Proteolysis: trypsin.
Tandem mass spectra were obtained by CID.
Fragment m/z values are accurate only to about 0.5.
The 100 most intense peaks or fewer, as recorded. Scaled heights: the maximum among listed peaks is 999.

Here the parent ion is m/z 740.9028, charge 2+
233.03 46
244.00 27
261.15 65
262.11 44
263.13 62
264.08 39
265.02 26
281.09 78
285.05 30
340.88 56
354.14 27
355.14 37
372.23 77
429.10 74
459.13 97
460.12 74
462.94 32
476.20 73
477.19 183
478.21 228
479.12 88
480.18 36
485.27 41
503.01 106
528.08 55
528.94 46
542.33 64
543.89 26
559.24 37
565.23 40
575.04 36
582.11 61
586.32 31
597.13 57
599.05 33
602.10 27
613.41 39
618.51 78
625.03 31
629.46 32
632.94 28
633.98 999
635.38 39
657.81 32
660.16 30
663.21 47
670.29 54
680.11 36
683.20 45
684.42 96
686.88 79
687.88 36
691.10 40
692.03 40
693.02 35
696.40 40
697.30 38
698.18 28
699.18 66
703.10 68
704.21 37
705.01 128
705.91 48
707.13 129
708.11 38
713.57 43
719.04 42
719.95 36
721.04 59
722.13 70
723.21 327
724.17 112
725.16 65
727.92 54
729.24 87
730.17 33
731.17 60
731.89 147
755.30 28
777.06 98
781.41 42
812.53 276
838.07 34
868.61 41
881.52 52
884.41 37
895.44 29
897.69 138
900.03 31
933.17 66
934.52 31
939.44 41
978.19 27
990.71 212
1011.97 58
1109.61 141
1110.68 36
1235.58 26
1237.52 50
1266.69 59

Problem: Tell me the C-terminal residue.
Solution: It is lysine (K).

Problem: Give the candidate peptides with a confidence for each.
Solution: ITPADVEAAAGIQPK (99%)

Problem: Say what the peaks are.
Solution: y(3) 372.23, y(4) 485.27, y(5) 542.33, y(6) 613.41, y(13)^2 633.98, y(7) 684.42, prec-H2O^2 731.89, y(9) 884.41, b(10) 939.44, b(12) 1109.61, b(12) isotope 1110.68, b(13) 1237.52, y(13) 1266.69

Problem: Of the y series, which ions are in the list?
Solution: y3, y4, y5, y6, y7, y9 and y13.